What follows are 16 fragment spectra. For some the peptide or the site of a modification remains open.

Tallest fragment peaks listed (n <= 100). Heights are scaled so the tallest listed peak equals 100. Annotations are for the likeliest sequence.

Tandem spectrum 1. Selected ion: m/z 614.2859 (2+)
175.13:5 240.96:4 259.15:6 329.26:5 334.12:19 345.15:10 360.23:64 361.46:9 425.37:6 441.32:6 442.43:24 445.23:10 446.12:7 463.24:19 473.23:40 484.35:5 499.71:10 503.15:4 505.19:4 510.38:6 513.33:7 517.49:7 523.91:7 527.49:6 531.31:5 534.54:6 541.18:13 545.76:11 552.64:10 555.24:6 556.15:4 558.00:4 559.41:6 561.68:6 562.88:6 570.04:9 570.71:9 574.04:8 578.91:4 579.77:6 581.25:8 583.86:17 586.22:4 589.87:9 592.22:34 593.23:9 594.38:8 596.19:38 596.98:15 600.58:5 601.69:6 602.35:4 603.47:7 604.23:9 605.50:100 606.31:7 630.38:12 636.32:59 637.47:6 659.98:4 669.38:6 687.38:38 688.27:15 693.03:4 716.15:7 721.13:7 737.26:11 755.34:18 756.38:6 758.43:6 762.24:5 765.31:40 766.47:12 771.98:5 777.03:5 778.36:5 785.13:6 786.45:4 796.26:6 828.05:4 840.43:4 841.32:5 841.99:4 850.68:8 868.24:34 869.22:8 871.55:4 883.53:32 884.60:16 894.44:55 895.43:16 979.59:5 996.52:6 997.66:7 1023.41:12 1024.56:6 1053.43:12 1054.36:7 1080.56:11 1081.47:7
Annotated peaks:
m/z 175.13: y1 +R
m/z 360.23: y3 +GQ
m/z 473.23: y4 +L
m/z 636.32: y5 +Y
m/z 765.31: y6 +E
m/z 894.44: y7 +E
m/z 1023.41: y8 +E
m/z 1080.56: y9 +G
m/z 334.12: b3 +FGE
m/z 463.24: b4 +E
m/z 592.22: b5 +E
m/z 755.34: b6 +Y
m/z 868.24: b7 +L
m/z 1053.43: b9 +GQ
m/z 445.23: b4-H2O
m/z 737.26: b6-H2O
m/z 605.50: precursor-H2O(2+)
m/z 593.23: b5 M+1
m/z 637.47: y5 M+1
m/z 756.38: b6 M+1
m/z 766.47: y6 M+1
m/z 869.22: b7 M+1
m/z 895.43: y7 M+1
m/z 1024.56: y8 M+1
m/z 1054.36: b9 M+1
m/z 1081.47: y9 M+1
Best candidate: FGEEEYLGQR
Confidence: secure, 99%

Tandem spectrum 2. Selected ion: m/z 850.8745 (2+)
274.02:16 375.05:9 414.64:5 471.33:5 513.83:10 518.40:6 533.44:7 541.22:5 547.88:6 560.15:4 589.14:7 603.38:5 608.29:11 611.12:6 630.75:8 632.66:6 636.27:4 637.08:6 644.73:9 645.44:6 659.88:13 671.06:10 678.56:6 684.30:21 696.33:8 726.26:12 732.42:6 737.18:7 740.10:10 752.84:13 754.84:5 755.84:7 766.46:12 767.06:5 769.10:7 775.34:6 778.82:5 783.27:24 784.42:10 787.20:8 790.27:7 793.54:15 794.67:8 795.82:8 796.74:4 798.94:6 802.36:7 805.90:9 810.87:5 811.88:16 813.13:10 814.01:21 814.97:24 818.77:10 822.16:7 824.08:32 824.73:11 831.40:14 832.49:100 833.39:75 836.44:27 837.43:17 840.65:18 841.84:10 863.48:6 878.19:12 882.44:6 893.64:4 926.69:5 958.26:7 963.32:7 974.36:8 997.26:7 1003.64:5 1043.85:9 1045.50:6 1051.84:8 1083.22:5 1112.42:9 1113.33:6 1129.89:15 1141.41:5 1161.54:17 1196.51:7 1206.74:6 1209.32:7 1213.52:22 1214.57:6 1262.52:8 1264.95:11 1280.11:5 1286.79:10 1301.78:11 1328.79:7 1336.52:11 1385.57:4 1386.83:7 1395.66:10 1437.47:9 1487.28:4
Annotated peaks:
m/z 696.33: y6
m/z 882.44: y7 +W
m/z 1112.42: y9 +DD
m/z 1213.52: y10 +T
m/z 589.14: b6
m/z 1196.51: y10-NH3
m/z 1161.54: b11-H2O
m/z 375.05: b4 or y3
m/z 1113.33: y9 M+1
m/z 1214.57: y10 M+1
Best candidate: TTGDITDDWSSM[Oxidation]ISR
Confidence: probable, 90%

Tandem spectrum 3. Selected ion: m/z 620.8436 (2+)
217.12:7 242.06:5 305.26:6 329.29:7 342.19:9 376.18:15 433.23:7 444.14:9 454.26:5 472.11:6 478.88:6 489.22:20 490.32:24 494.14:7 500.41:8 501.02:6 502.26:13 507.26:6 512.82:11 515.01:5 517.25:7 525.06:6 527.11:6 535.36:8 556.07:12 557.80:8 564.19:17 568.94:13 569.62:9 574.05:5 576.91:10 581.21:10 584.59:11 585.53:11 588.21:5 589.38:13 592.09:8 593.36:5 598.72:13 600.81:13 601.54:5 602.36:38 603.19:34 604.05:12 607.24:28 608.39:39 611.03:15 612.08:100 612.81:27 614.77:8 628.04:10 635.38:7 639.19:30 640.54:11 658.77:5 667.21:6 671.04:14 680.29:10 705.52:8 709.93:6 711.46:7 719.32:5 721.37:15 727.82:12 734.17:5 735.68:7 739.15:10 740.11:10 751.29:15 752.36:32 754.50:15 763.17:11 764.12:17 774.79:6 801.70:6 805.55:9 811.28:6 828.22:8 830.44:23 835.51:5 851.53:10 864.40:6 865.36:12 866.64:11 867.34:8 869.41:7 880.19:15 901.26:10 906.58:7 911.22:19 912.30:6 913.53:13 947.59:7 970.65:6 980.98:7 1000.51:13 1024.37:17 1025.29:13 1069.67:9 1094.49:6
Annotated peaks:
m/z 502.26: y4
m/z 639.19: y5 +H
m/z 752.36: y6 +I
m/z 865.36: y7 +I
m/z 490.32: y8(2+) +N
m/z 376.18: b3 +NFN
m/z 489.22: b4 +I
m/z 602.36: b5 +I
m/z 1094.49: b9
m/z 472.11: b4-NH3
m/z 721.37: b6-H2O
m/z 835.51: b7-H2O
m/z 612.08: precursor-H2O(2+)
Best candidate: NFNIIHNQLK
Confidence: secure, 99%

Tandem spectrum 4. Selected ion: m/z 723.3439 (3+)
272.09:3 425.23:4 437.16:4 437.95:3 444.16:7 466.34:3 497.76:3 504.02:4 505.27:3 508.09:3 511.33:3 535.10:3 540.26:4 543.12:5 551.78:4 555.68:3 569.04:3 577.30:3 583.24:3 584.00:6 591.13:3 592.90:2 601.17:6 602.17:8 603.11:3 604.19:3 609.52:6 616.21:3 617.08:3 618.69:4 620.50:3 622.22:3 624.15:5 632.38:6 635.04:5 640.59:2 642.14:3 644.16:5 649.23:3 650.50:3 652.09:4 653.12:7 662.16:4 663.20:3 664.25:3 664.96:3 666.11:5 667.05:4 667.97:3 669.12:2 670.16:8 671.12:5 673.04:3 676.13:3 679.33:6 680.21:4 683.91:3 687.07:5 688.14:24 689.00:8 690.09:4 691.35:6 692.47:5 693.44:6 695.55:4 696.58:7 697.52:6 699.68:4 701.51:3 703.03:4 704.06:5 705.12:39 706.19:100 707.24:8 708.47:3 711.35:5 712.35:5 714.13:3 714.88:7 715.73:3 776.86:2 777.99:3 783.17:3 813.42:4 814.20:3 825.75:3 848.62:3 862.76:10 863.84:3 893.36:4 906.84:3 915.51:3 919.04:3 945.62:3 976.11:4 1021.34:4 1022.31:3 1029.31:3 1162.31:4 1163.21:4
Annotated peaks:
m/z 444.16: y4
m/z 862.76: b16(2+)
Best candidate: GILGYTEDDVVSNDFVGDPR
Confidence: probable, 90%

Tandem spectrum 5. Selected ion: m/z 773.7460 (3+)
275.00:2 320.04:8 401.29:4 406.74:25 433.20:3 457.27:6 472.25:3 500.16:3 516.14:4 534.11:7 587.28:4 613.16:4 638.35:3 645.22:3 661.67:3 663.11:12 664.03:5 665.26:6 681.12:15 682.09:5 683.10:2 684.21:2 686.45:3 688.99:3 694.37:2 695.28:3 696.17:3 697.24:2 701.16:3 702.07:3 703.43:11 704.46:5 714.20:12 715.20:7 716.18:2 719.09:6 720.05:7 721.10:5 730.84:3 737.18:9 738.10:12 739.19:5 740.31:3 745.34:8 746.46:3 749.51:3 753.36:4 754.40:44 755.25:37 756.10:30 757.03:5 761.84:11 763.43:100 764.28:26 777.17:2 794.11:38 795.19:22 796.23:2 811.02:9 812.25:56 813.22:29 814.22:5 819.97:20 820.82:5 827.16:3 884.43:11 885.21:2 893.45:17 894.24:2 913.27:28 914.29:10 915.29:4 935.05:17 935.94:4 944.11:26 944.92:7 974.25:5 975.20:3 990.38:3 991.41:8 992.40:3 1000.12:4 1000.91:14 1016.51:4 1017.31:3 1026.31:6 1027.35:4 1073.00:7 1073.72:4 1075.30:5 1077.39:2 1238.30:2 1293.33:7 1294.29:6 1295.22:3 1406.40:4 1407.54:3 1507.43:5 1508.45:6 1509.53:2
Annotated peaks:
m/z 472.25: y4
m/z 587.28: y5 +D
m/z 812.25: y7 +PQ
m/z 406.74: y7(2+)
m/z 913.27: y8 +T
m/z 1026.31: y9 +L
m/z 665.26: y12(2+) +SSE
m/z 763.43: y14(2+) +PV
m/z 819.97: y15(2+) +I
m/z 893.45: y16(2+) +F
m/z 944.11: y17(2+) +T
m/z 1000.91: y18(2+) +L
m/z 320.04: b3 +DGF
m/z 534.11: b5 +LT
m/z 681.12: b6 +F
m/z 794.11: b7 +I
m/z 990.38: b9 +PV
m/z 1077.39: b10 +S
m/z 1293.33: b12 +SE
m/z 1406.40: b13 +L
m/z 703.43: b13(2+)
m/z 754.40: b14(2+) +T
m/z 811.02: y15-H2O(2+)
m/z 884.43: y16-H2O(2+)
m/z 935.05: y17-H2O(2+)
m/z 991.41: y18-H2O(2+)
m/z 663.11: b6-H2O
m/z 745.34: b14-H2O(2+)
m/z 664.03: b6-H2O M+1
m/z 682.09: b6 M+1
m/z 795.19: b7 M+1
m/z 813.22: y7 M+1
m/z 914.29: y8 M+1
m/z 1027.35: y9 M+1
m/z 1294.29: b12 M+1
m/z 1407.54: b13 M+1
Best candidate: DGFLTFIPVSSELTPQDAIIR
Confidence: secure, 99%

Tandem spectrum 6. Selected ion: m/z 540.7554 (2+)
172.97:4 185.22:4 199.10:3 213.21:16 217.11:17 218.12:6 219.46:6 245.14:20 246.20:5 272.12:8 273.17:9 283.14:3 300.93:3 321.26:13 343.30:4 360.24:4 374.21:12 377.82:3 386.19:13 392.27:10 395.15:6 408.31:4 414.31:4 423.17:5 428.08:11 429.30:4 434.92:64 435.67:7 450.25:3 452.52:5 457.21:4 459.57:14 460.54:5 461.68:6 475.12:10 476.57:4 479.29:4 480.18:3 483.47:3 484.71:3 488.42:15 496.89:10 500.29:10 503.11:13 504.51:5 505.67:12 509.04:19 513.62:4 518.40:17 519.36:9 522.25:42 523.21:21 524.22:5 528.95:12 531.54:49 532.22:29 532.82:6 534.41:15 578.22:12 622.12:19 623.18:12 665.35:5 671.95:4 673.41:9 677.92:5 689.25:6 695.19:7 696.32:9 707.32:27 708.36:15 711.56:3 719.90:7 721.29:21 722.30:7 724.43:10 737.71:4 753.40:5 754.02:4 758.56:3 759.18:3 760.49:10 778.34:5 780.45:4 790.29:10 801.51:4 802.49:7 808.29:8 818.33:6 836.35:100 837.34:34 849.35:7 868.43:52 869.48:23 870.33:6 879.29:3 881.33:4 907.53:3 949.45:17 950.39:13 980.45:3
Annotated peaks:
m/z 321.26: y3 +SSK
m/z 392.27: y4 +A
m/z 578.22: y5 +W
m/z 707.32: y6 +E
m/z 836.35: y7 +E
m/z 949.45: y8 +L
m/z 245.14: b2 +ML
m/z 374.21: b3 +E
m/z 503.11: b4 +E
m/z 689.25: b5 +W
m/z 818.33: y7-H2O
m/z 217.11: a2 or y2-NH3
m/z 531.54: precursor-H2O(2+)
m/z 708.36: y6 M+1
m/z 837.34: y7 M+1
m/z 950.39: y8 M+1
Best candidate: MLEEWASSK
Confidence: secure, 99%

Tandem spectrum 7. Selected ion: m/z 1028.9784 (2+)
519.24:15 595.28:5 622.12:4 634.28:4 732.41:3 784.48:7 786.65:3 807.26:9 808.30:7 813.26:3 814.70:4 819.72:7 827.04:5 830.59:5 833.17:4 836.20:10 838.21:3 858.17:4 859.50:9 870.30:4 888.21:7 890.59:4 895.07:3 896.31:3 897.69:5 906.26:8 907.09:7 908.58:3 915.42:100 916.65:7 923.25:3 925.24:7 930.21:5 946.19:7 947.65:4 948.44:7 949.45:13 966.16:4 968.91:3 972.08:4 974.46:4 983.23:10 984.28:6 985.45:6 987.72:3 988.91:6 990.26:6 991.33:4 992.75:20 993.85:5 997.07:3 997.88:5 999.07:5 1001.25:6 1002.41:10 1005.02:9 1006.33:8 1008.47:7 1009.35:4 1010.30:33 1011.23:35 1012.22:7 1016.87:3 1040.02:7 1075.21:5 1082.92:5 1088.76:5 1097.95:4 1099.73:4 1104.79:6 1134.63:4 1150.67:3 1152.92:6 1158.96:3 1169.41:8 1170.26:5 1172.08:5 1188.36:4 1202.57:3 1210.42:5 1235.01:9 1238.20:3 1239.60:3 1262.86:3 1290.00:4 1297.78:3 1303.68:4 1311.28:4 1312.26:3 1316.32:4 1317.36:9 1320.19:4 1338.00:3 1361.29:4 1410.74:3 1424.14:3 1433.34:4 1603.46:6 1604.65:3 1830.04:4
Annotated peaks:
m/z 519.24: y4
m/z 634.28: y5 +D
m/z 836.20: y7 +SD
m/z 983.23: y8 +F
m/z 1169.41: y10 +SV
m/z 915.42: y16(2+)
m/z 888.21: b8
m/z 906.26: y16-H2O(2+)
m/z 870.30: b8-H2O
m/z 984.28: y8 M+1
m/z 1170.26: y10 M+1
Best candidate: INPEGTEFSVFSDDPQFK
Confidence: secure, 99%

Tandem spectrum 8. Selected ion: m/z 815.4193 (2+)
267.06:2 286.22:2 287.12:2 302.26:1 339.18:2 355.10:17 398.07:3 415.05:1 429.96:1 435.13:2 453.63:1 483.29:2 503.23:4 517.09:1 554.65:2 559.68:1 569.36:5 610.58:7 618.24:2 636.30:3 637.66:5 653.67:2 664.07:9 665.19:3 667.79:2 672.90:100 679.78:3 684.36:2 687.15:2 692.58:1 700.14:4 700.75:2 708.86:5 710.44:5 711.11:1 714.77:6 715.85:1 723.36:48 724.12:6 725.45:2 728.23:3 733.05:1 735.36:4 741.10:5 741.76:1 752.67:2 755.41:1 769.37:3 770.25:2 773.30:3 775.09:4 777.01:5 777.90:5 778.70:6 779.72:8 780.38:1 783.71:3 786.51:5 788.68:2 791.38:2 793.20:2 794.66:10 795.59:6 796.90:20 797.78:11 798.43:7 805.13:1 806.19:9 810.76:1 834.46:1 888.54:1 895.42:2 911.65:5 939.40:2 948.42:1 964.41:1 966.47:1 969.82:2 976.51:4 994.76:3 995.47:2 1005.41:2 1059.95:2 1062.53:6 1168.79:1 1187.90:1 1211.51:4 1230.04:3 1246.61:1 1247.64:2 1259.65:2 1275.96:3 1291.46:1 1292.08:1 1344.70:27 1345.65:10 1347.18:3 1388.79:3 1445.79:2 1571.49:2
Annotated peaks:
m/z 636.30: y6
m/z 735.36: y7 +V
m/z 1062.53: y10 +DIV
m/z 1247.64: y12 +GQ
m/z 1344.70: y13 +P
m/z 672.90: y13(2+)
m/z 1445.79: y14 +T
m/z 723.36: y14(2+)
m/z 286.22: b3 +AIT
m/z 895.42: b9
m/z 994.76: b10 +V
m/z 664.07: y13-H2O(2+)
m/z 976.51: b10-H2O
m/z 355.10: a4
m/z 779.72: y15(2+) or b8-NH3
m/z 806.19: precursor-H2O(2+)
m/z 1345.65: y13 M+1
Best candidate: AITPGQDIVVTTDDGK
Confidence: secure, 99%

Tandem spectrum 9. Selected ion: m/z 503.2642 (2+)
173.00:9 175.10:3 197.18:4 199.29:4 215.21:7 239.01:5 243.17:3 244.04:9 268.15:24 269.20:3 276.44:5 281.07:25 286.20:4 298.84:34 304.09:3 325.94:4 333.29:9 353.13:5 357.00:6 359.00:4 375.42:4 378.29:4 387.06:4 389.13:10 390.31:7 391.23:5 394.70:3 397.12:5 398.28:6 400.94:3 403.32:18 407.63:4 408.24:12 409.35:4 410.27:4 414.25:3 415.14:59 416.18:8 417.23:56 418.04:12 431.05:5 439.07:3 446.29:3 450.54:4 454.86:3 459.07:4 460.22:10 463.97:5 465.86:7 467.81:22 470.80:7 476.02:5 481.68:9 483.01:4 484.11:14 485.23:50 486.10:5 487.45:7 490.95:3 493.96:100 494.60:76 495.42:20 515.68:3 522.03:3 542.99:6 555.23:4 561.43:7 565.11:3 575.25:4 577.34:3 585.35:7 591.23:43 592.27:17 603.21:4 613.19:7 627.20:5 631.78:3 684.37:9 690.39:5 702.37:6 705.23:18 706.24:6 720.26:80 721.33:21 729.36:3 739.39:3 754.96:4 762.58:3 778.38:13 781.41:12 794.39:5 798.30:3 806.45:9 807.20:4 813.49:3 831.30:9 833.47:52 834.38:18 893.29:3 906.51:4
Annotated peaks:
m/z 175.10: y1 +R
m/z 304.09: y2 +E
m/z 591.23: y5 +STV
m/z 720.26: y6 +E
m/z 833.47: y7 +L
m/z 417.23: y7(2+)
m/z 467.81: y8(2+) +T
m/z 173.00: b2 +AT
m/z 415.14: b4 +LE
m/z 603.21: b6 +ST
m/z 831.30: b8 +VE
m/z 268.15: b3-H2O
m/z 397.12: b4-H2O
m/z 484.11: b5-H2O
m/z 684.37: b7-H2O
m/z 493.96: precursor-H2O(2+)
m/z 416.18: b4 M+1
m/z 592.27: y5 M+1
m/z 721.33: y6 M+1
m/z 834.38: y7 M+1
Best candidate: ATLESTVER
Confidence: secure, 99%

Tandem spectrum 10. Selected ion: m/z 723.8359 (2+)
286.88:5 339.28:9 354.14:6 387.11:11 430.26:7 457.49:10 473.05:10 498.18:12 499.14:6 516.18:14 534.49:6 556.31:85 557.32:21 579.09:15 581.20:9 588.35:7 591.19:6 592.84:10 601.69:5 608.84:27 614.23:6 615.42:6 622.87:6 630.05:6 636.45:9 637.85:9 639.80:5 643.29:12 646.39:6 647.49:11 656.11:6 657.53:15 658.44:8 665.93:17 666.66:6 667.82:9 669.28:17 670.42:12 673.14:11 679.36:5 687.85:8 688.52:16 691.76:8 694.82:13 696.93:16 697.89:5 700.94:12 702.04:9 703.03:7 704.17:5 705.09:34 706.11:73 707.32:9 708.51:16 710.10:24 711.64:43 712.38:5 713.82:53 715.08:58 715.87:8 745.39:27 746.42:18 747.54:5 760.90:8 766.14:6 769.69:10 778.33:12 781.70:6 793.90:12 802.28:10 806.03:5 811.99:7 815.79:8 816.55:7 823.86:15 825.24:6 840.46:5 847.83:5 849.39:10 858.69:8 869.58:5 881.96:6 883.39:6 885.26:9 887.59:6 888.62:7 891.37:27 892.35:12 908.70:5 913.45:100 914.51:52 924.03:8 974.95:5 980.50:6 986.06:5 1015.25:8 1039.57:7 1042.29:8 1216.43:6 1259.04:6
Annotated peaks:
m/z 556.31: y4
m/z 669.28: y5 +L
m/z 913.45: y7 +PF
m/z 457.49: y7(2+)
m/z 1042.29: y8 +E
m/z 608.84: y10(2+) +SS
m/z 778.33: b7
m/z 891.37: b8 +L
m/z 387.11: b4-H2O
m/z 516.18: b5-H2O
m/z 715.08: precursor-H2O(2+)
m/z 557.32: y4 M+1
m/z 892.35: b8 M+1
m/z 914.51: y7 M+1
Best candidate: DDSSEPFLPFHR
Confidence: secure, 99%

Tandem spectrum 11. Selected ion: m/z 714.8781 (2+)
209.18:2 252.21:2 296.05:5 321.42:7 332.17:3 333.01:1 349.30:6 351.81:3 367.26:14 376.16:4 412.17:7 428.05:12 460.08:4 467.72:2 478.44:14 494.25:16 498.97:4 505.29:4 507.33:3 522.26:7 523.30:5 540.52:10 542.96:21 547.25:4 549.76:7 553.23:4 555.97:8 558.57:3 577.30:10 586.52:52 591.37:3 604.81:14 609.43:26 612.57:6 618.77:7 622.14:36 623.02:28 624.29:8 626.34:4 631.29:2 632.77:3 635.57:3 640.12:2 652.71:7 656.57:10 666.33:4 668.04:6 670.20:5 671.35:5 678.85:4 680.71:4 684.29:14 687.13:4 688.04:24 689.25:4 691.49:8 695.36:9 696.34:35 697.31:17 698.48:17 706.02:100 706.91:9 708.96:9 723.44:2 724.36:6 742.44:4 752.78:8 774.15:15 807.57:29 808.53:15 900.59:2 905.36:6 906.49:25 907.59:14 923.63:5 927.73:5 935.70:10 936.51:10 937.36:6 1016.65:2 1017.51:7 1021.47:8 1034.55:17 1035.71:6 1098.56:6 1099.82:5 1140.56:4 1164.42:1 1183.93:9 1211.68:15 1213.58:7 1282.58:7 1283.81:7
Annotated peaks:
m/z 494.25: y4
m/z 609.43: y5 +D
m/z 807.57: y7 +TP
m/z 906.49: y8 +V
m/z 1034.55: y9 +Q
m/z 586.52: y10(2+) +H
m/z 723.44: b7
m/z 935.70: b9 +PD
m/z 1098.56: b10 +Y
m/z 1211.68: b11 +I
m/z 1282.58: b12 +A
m/z 591.37: y5-H2O
m/z 1016.65: y9-H2O
m/z 1017.51: y9-NH3
m/z 656.57: y12-H2O(2+)
m/z 505.29: b5-H2O
m/z 367.26: a4
m/z 695.36: a7
m/z 622.14: b6 or y11(2+)
m/z 706.02: precursor-H2O(2+)
m/z 808.53: y7 M+1
m/z 907.59: y8 M+1
m/z 1035.71: y9 M+1
Best candidate: VSAHQVTPDYIAK
Confidence: secure, 99%

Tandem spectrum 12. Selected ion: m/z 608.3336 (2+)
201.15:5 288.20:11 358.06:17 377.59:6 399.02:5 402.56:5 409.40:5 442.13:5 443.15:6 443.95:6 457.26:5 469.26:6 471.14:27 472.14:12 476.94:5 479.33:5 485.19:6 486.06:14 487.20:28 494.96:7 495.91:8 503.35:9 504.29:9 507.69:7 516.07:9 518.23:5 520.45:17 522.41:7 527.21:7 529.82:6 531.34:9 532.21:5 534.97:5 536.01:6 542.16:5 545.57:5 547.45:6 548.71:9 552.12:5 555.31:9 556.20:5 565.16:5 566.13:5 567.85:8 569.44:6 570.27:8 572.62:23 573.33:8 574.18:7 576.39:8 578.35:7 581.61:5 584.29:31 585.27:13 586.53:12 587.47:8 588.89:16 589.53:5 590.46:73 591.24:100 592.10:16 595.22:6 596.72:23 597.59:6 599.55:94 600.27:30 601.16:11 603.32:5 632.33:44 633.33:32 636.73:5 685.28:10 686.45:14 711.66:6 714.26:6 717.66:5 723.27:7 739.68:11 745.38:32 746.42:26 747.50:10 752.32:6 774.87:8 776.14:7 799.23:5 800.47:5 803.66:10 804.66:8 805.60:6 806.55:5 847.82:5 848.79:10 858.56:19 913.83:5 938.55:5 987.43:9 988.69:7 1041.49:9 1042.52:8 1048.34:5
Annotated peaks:
m/z 288.20: y2 +LR
m/z 531.34: y4 +NE
m/z 632.33: y5 +T
m/z 745.38: y6 +I
m/z 858.56: y7 +I
m/z 987.43: y8 +E
m/z 358.06: b3 +DLE
m/z 471.14: b4 +I
m/z 584.29: b5 +I
m/z 685.28: b6 +T
m/z 1041.49: b9 +NEL
m/z 201.15: a2
m/z 443.15: a4
m/z 599.55: precursor-H2O(2+)
m/z 600.27: precursor-NH3(2+)
m/z 472.14: b4 M+1
m/z 585.27: b5 M+1
m/z 1042.52: b9 M+1
Best candidate: DLEIITNELR
Confidence: secure, 99%

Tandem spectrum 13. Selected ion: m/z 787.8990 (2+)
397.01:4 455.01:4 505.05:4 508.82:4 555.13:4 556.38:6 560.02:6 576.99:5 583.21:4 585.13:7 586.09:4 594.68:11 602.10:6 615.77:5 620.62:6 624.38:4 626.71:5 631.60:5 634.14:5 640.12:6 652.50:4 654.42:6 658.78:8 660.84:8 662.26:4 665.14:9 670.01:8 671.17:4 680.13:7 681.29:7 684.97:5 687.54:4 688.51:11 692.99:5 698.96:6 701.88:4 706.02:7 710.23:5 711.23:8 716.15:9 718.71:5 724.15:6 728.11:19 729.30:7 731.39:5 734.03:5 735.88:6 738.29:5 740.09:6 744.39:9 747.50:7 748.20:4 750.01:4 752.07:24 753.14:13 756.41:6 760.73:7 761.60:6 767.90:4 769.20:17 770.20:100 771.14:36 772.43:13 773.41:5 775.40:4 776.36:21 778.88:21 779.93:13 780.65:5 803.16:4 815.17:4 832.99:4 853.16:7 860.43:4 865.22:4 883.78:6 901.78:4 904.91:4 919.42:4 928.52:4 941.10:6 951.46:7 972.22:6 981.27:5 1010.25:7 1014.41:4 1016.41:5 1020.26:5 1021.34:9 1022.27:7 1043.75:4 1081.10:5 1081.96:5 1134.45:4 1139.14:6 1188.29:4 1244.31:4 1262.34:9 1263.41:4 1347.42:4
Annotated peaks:
m/z 624.38: y5
m/z 1262.34: y11
m/z 951.46: b10
m/z 778.88: precursor-H2O(2+)
m/z 1263.41: y11 M+1
Best candidate: VGGVEIDIPAMM[Oxidation]AQK
Confidence: uncertain, 45%
Other possibilities: VGGVEIDIPAM[Oxidation]MAQK, uncertain, 45%

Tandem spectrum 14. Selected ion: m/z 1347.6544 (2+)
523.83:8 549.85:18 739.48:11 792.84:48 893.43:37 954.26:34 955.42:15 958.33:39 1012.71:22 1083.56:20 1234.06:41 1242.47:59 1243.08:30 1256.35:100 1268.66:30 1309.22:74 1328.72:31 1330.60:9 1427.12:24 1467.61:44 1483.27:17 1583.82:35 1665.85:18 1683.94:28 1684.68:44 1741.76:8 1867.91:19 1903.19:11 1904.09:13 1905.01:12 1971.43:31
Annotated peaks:
m/z 954.26: y8
m/z 1268.66: y12
m/z 1583.82: y14 +WE
m/z 792.84: y14(2+)
m/z 1683.94: b16
m/z 1665.85: b16-H2O
m/z 1083.56: a11
m/z 955.42: y8 M+1
Best candidate: VIPVLSQSDGDWEGEAGYVQAAFQK
Confidence: probable, 90%

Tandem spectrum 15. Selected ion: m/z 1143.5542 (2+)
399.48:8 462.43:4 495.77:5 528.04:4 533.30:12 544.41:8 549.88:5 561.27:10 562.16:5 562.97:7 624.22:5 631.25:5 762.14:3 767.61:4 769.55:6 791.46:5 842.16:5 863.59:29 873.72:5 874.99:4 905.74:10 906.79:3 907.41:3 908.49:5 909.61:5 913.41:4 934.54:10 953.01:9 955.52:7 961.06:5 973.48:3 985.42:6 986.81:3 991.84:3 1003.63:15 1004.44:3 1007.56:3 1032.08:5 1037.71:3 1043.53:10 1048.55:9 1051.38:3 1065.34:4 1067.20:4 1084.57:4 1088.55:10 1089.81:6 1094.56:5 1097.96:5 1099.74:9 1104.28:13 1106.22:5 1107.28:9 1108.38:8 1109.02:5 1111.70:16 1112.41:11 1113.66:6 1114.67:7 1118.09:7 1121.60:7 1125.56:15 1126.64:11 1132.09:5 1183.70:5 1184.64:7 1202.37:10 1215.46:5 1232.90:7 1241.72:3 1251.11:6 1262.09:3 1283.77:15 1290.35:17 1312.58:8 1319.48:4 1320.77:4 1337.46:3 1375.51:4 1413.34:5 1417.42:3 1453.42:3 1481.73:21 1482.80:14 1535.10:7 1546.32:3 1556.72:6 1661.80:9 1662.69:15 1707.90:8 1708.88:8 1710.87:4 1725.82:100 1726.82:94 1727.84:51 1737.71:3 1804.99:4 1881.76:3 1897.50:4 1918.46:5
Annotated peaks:
m/z 791.46: y7
m/z 1003.63: y9 +PD
m/z 1481.73: y13
m/z 1725.82: y15 +PF
m/z 863.59: y15(2+)
m/z 1043.53: y18(2+) +M[Oxidation]NV
m/z 561.27: b5
m/z 1283.77: b11
m/z 1737.71: b15
m/z 1707.90: y15-H2O
m/z 533.30: a5
m/z 1004.44: y9 M+1
m/z 1482.80: y13 M+1
m/z 1708.88: y15-H2O M+1
m/z 1726.82: y15 M+1
Best candidate: SLM[Oxidation]NVPFTM[Oxidation]ETPDLEAAFLK
Confidence: secure, 99%

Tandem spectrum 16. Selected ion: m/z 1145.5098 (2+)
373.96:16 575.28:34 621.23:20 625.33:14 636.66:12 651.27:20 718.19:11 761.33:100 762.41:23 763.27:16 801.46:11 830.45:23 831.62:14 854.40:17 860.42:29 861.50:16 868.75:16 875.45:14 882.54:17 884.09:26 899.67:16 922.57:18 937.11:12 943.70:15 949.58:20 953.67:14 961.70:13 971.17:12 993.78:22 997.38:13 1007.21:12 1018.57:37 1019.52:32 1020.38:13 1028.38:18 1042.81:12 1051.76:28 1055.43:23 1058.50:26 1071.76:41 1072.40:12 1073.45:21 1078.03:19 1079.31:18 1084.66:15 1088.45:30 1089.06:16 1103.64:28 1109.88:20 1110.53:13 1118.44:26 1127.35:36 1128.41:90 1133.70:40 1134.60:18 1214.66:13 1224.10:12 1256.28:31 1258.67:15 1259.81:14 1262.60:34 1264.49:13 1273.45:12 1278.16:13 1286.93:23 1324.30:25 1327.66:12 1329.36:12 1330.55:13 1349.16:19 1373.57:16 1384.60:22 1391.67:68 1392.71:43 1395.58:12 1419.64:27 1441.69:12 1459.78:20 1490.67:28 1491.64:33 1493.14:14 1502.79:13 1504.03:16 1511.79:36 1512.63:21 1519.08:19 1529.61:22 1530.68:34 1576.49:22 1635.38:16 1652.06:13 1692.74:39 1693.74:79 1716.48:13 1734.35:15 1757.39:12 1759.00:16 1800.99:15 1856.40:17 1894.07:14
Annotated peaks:
m/z 575.28: y4
m/z 761.33: y6 +GE
m/z 860.42: y7 +V
m/z 1018.57: y9 +GT
m/z 1133.70: y10 +D
m/z 1262.60: y11 +E
m/z 1391.67: y12 +E
m/z 1490.67: y13 +V
m/z 1692.74: y15 +SD
m/z 1028.38: b9
m/z 1329.36: b12 +EDG
m/z 1529.61: b14 +TV
m/z 1373.57: y12-H2O
m/z 762.41: y6 M+1
m/z 861.50: y7 M+1
m/z 1134.60: y10 M+1
m/z 1392.71: y12 M+1
m/z 1491.64: y13 M+1
Best candidate: YDGVYSDVEEDGTVGETWLR
Confidence: secure, 99%

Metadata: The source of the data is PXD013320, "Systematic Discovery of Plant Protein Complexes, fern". Biological source: Ceratopteris richardii. The digestion used trypsin. The peptides were measured on Orbitrap Fusion. Fragment m/z values are accurate only to about 0.5.